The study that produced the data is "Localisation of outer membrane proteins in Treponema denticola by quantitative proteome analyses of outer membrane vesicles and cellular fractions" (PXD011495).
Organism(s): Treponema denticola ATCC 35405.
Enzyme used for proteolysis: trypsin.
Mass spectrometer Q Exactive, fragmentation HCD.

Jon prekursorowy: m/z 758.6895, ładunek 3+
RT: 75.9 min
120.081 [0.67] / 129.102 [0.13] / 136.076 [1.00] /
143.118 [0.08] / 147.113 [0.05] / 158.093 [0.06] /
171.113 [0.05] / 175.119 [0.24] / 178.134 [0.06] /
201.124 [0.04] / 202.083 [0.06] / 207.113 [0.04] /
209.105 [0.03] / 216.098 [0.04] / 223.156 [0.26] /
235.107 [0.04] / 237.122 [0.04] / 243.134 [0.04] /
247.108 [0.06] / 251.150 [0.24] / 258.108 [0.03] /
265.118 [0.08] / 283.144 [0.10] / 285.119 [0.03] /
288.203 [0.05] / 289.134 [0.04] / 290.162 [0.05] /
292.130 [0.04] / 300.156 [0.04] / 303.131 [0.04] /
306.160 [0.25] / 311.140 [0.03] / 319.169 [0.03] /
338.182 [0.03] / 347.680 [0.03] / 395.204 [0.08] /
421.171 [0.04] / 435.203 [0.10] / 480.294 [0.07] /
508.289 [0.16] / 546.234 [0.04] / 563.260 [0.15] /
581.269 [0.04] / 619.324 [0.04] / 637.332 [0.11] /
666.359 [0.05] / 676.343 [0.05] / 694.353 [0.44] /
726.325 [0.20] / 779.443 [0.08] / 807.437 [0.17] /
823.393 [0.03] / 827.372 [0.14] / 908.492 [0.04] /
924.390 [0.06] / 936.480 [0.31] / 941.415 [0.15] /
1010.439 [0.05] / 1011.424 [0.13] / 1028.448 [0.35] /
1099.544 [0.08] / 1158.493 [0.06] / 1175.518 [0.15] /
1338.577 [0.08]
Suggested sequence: HISGLEGIEYFSNTYQEMR
Confidence in the match: high
Mods: none
Elemental formula: C100H148N26O33S
Monoisotopic mass: 2273.0423 Da
Cleavages seen: 17 of 18
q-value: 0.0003
Species: Treponema denticola
Observed mass: 2273.047 Da
Order not fixed by the main ion series: H1-I2
Peak assignments:
120.081 [0.67] = imm F / 129.102 [0.13] = ? / 136.076 [1.00] = imm Y /
143.118 [0.08] = internal GL-CO / 147.113 [0.05] = ? / 158.093 [0.06] = y1-NH3 /
171.113 [0.05] = internal GL / 175.119 [0.24] = y1 / 178.134 [0.06] = ? /
201.124 [0.04] = internal IS / 202.083 [0.06] = internal SN / 207.113 [0.04] = internal FS-CO /
209.105 [0.03] = ? / 216.098 [0.04] = internal NT / 223.156 [0.26] = a2 /
235.107 [0.04] = internal FS / 237.122 [0.04] = internal TY-CO / 243.134 [0.04] = internal LE /
247.108 [0.06] = internal TY-H2O / 251.150 [0.24] = b2 / 258.108 [0.03] = internal QE /
265.118 [0.08] = internal TY / 283.144 [0.10] = internal YF-CO / 285.119 [0.03] = internal SNT-H2O /
288.203 [0.05] = ? / 289.134 [0.04] = y2-NH3 / 290.162 [0.05] = ? /
292.130 [0.04] = internal YQ / 300.156 [0.04] = internal GLE / 303.131 [0.04] = internal SNT /
306.160 [0.25] = y2 / 311.140 [0.03] = internal YF / 319.169 [0.03] = b6++ /
338.182 [0.03] = b3 / 347.680 [0.03] = b7++ / 395.204 [0.08] = b4 /
421.171 [0.04] = internal YQE / 435.203 [0.10] = y3 / 480.294 [0.07] = a5 /
508.289 [0.16] = b5 / 546.234 [0.04] = y4-NH3 / 563.260 [0.15] = y4 /
581.269 [0.04] = ? / 619.324 [0.04] = b6-H2O / 637.332 [0.11] = b6 /
666.359 [0.05] = a7 / 676.343 [0.05] = b7-H2O / 694.353 [0.44] = b7 /
726.325 [0.20] = y5 / 779.443 [0.08] = a8 / 807.437 [0.17] = b8 /
823.393 [0.03] = ? / 827.372 [0.14] = y6 / 908.492 [0.04] = ? /
924.390 [0.06] = y7-NH3 / 936.480 [0.31] = b9 / 941.415 [0.15] = y7 /
1010.439 [0.05] = y8-H2O / 1011.424 [0.13] = y8-NH3 / 1028.448 [0.35] = y8 /
1099.544 [0.08] = b10 / 1158.493 [0.06] = y9-NH3 / 1175.518 [0.15] = y9 /
1338.577 [0.08] = y10